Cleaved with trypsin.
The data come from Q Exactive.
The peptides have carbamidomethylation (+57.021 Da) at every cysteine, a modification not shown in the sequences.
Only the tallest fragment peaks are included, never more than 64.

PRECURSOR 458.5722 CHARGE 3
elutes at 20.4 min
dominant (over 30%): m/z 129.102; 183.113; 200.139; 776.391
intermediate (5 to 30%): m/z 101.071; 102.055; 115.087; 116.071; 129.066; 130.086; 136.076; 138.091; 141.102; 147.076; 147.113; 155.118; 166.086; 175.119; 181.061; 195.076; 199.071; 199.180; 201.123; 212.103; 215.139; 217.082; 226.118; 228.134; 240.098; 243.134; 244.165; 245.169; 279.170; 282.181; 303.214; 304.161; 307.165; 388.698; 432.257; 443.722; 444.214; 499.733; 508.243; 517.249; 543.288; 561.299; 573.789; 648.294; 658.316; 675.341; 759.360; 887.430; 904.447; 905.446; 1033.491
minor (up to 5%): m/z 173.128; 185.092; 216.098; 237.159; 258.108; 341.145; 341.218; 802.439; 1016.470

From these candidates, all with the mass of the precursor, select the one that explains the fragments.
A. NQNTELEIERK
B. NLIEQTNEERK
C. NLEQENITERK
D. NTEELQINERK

B fits best.

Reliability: confident
Peaks accounted for: 101.071 = imm Q; 102.055 = imm E; 129.102 = y1-18; 130.086 = y1-17; 147.113 = y1; 200.139 = a2; 215.139 = internal-IE-28; 216.098 = internal-TN; 228.134 = b2; 240.098 = internal-EQ-18; 243.134 = internal-IE; 258.108 = internal-EQ; 303.214 = y2; 341.218 = b3; 388.698 = y6^2; 432.257 = y3; 443.722 = y7-18^2; 444.214 = y7-17^2; 508.243 = y8-18^2; 517.249 = y8^2; 543.288 = y4-18; 561.299 = y4; 573.789 = y9^2; 658.316 = y5-17; 675.341 = y5; 759.360 = y6-17; 776.391 = y6; 887.430 = y7-17; 904.447 = y7; 905.446 = y7 M+1; 1016.470 = y8-17; 1033.491 = y8